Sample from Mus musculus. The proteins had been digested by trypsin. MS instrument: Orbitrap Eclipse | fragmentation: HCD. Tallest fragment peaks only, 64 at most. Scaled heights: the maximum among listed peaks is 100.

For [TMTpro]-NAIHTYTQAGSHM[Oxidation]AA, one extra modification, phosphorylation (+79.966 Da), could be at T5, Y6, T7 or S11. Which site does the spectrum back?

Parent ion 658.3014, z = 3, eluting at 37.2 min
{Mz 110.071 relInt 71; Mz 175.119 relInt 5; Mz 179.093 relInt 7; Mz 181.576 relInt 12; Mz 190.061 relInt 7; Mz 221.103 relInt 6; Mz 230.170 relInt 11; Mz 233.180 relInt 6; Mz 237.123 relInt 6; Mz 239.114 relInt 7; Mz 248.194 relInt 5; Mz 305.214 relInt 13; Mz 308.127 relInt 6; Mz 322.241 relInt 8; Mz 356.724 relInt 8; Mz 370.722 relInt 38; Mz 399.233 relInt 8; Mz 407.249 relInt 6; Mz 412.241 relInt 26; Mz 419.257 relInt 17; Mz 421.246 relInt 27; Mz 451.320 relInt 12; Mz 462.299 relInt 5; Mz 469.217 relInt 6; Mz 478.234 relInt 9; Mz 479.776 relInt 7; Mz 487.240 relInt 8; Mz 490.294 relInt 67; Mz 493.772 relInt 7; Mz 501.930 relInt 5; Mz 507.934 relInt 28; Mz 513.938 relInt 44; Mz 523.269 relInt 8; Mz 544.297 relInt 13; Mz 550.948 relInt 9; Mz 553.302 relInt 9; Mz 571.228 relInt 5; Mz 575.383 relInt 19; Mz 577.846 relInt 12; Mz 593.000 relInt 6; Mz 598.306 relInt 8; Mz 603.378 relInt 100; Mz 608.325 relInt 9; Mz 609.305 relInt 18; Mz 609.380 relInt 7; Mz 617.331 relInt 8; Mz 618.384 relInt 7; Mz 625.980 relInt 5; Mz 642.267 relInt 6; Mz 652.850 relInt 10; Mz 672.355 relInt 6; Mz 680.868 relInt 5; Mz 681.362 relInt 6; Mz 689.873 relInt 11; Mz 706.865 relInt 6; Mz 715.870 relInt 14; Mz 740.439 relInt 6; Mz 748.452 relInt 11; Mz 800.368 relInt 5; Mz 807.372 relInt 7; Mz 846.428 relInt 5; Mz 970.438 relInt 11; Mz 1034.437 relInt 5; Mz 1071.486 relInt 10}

S11 carries the modification: [TMTpro]-NAIHTYTQAGS[Phospho]HM[Oxidation]AA. Checked against b(7)^2 at 553.302, b(8)^2 at 617.331 and b(9)^2 at 652.850: S11 fits, no fit for T7. Looking at b(7)^2 at 553.302, b(8)^2 at 617.331 and b(9)^2 at 652.850, the match is with S11, not with Y6. S11, not T5, is consistent with b(5)^2 at 421.246, b(7)^2 at 553.302 and b(9)^2 at 652.850.

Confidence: 90%
Fragment annotation: H immonium at 110.071, internal HT-H2O at 221.103, internal HT at 239.114, tag ion at 305.214, y(3) at 308.127, b(4)^2 at 370.722, b(5)-H2O^2 at 412.241, b(1) at 419.257, b(5)^2 at 421.246, a(2) at 462.299, b(2) at 490.294, b(6)-H2O^2 at 493.772, b(7)-H2O^2 at 544.297, b(7)^2 at 553.302, y(6)-H3PO4 at 571.228, a(3) at 575.383, b(3) at 603.378, b(8)-H2O^2 at 608.325, b(8)^2 at 617.331, y(7)-H3PO4 at 642.267, b(9)^2 at 652.850, b(10)-H2O^2 at 672.355, b(10)^2 at 681.362, b(11)-H3PO4^2 at 715.870, b(4) at 740.439, y(10)-H3PO4 at 1034.437